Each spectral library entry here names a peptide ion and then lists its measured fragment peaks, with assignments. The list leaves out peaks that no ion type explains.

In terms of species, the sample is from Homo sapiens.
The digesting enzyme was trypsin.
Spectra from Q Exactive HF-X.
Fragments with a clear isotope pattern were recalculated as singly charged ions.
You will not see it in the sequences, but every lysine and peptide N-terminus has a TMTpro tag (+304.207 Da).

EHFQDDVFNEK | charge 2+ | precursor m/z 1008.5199
1582.7853	0.14 y10+
1565.7242	0.13 b10+
1445.7257	0.13 y9+
1298.6567	0.14 y8+
1281.6383	0.10 y8-NH3+
1175.5668	0.30 b7+
1170.5964	0.13 y7+
1147.5735	0.08 a7+
1076.4980	1.00 b6+
1058.4802	0.06 b6-H2O+
1055.5701	0.23 y6+
961.4719	0.47 b5+
940.5432	0.13 y5+
846.4437	0.26 b4+
841.4777	0.15 y4+
818.4470	0.08 a4+
718.3856	0.35 b3+
694.4066	0.31 y3+
690.3904	0.25 a3+
580.3639	0.20 y2+
571.3171	0.63 b2+
562.3530	0.06 y2-H2O+
543.3228	0.27 a2+
528.2205	0.06 int. HFQD
451.3205	0.47 y1+
434.2578	0.72 b1+
406.2626	0.17 a1+
305.2141	0.33 whole tag
110.0717	0.12 Imm-H
Posterior probability: 99%

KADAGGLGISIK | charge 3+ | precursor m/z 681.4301
2042.2844	0.29 prec+
1478.8833	0.16 b10+
1460.8718	0.23 b10-H2O+
1391.8544	0.15 b9+
1305.7679	0.10 y11+
1278.7688	0.56 b8+
1221.7493	0.29 b7+
1193.7529	0.20 a7+
1119.7126	0.18 y9+
1108.6630	0.30 b6+
923.5838	0.53 b3+
821.5444	0.20 y5+
651.4368	0.57 y3+
564.4056	0.23 y2+
526.3242	0.08 b5++
497.8156	0.06 b4++
451.3207	1.00 y1+
369.2626	0.06 b1++
305.2145	0.53 whole tag
Posterior probability: 99%

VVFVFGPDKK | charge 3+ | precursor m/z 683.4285
2048.2783	0.39 prec+
1644.9976	0.14 y9+
1545.9159	0.06 y8+
1398.8580	0.14 y7+
1299.7950	0.23 y6+
1165.6545	0.12 b8+
1152.7242	0.52 y5+
1095.7028	0.13 y4+
953.5773	0.14 b6+
935.5632	0.12 b6-H2O+
896.5560	0.23 b5+
883.6224	0.40 y2+
749.4897	0.62 b4+
721.4945	0.11 a4+
650.4161	0.66 b3+
622.4262	0.12 a3+
548.3538	0.09 y4++
503.3521	0.63 b2+
451.3203	0.46 y1+
404.2833	1.00 b1+
376.2880	0.41 a1+
346.2120	0.07 int. VFV
305.2141	0.45 whole tag
247.1443	0.17 int. VF
219.1494	0.08 int. VF-CO
120.0811	0.35 Imm-F
Posterior probability: 99%

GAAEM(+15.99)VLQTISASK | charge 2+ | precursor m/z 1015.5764
2030.1497	0.47 prec+
1533.8821	0.10 y12-CH4SO+
1357.7644	0.07 b11-CH4SO+
1333.8066	0.11 y10-CH4SO+
1316.7231	0.06 b10-H2O+
1270.7334	0.10 b10-CH4SO+
1250.7594	0.11 y9+
1221.6527	0.14 b9+
1203.6373	0.14 b9-H2O+
1157.6476	0.22 b9-CH4SO+
1151.6982	0.41 y8+
1120.6027	0.24 b8+
1056.6023	0.36 b8-CH4SO+
1038.6128	0.40 y7+
1021.5860	0.13 y7-NH3+
992.5428	0.28 b7+
964.5530	0.06 a7+
928.5440	0.44 b7-CH4SO+
910.5538	0.48 y6+
879.4583	0.47 b6+
851.4636	0.08 a6+
815.4597	0.54 b6-CH4SO+
809.5067	0.34 y5+
780.3887	0.39 b5+
716.3911	0.52 b5-CH4SO+
696.4222	1.00 y4+
633.3538	0.66 b4+
609.3904	0.39 y3+
605.3592	0.15 a4+
538.3531	0.69 y2+
504.3109	0.32 b3+
476.3156	0.09 a3+
451.3206	0.83 y1+
433.2738	0.37 b2+
405.2786	0.14 a2+
362.2359	0.26 b1+
305.2140	0.36 whole tag
Posterior probability: 99%

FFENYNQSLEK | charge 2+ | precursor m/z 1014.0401
1299.6887	0.11 y8+
1119.5454	0.30 b6+
1022.5848	0.20 y6+
1005.4975	0.25 b5+
977.5070	0.07 a5+
908.5408	0.09 y5+
891.5205	0.05 y5-NH3+
842.4398	0.39 b4+
814.4453	0.09 a4+
780.4813	0.31 y4+
728.3965	0.40 b3+
700.4010	0.09 a3+
693.4482	0.20 y3+
599.3525	0.26 b2+
580.3649	0.31 y2+
571.3580	0.09 a2+
562.3541	0.07 y2-H2O+
452.2842	0.65 b1+
451.3207	1.00 y1+
424.2893	0.27 a1+
305.2147	0.58 whole tag
136.0760	0.07 Imm-Y
120.0813	0.06 Imm-F
Posterior probability: 99%